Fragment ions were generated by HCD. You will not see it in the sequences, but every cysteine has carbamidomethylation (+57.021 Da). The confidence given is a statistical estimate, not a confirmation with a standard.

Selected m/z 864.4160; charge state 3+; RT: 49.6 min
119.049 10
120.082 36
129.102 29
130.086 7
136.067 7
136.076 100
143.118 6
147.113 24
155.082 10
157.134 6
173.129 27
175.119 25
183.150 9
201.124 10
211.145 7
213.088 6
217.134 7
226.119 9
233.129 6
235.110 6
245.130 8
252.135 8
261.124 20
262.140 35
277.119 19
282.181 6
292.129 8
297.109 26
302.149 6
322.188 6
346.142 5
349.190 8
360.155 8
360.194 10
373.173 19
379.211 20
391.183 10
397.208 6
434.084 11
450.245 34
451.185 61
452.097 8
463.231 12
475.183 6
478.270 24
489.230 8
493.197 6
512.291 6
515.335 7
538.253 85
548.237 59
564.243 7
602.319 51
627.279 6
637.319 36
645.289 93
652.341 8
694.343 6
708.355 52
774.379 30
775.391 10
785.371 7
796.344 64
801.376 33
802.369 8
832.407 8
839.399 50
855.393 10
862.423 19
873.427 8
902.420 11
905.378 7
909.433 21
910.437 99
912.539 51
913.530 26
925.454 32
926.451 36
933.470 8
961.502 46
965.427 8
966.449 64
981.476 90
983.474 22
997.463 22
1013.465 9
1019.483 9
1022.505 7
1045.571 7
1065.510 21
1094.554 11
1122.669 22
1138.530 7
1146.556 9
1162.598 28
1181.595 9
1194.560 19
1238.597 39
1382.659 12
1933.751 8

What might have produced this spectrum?
GSTDKLPYVTM(ox)GSGSLAAMAVFEDK
Confidence in the match: near certain, 99%
Other candidates: none found

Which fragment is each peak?
120.082 F immonium, 129.102 y1-H2O, 130.086 y1-NH3, 136.076 Y immonium, 147.113 y1, 262.140 y2, 360.194 PYV internal, 373.173 y3-H2O, 391.183 y3, 489.230 b5, 538.253 y4, 602.319 b6, 637.319 y5, 708.355 y6, 832.407 b17-H2O++, 839.399 y7, 862.423 b8, 910.437 y8, 961.502 b9, 981.476 y9, 1094.554 y10, 1181.595 y11, 1238.597 y12, 1382.659 y14